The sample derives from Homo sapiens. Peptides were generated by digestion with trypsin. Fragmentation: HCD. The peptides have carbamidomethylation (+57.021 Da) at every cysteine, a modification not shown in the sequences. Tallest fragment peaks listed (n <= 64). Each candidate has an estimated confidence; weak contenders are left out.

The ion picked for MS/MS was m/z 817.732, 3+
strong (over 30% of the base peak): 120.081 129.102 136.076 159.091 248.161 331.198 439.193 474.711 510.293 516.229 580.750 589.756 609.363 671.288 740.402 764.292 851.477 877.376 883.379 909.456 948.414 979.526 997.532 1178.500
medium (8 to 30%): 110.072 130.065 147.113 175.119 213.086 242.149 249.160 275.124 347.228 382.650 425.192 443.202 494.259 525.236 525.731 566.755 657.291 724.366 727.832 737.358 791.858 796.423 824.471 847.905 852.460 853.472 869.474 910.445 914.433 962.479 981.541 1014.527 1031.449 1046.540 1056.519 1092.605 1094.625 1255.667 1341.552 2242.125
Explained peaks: {"110.072": "imm H", "129.102": "y1-H2O", "136.076": "imm Y", "147.113": "y1", "242.149": "internal-LQ", "248.161": "y2", "275.124": "b2", "347.228": "y3", "382.650": "b7^2+", "439.193": "b8^2+", "474.711": "b9^2+", "510.293": "y4", "516.229": "b10-H2O^2+", "525.236": "b10^2+", "580.750": "b11-H2O^2+", "589.756": "b11^2+", "609.363": "y5", "671.288": "b12^2+", "727.832": "b13^2+", "764.292": "b7", "791.858": "b14^2+", "851.477": "y7-H2O", "852.460": "y7-NH3", "869.474": "y7", "877.376": "b8", "948.414": "b9", "979.526": "y8-H2O", "997.532": "y8", "1031.449": "b10-H2O", "1092.605": "y9-H2O", "1178.500": "b11", "1255.667": "y10-H2O", "1341.552": "b12"}
Peptide call: HHETSGDLATEYLQLM[+15.9949]VYVTK (confidence 99%)
Modified residues: oxidation on M16
Formula: C108H167N27O36S
Bonds covered: 14 of 20
Protein: Tumor necrosis factor ligand superfamily member 11 (TNFSF11, O14788)
Location: 224-244
Taxon: Homo sapiens
Observed mass: 2450.174 Da
Order taken from the database: E3-D7, L15-M16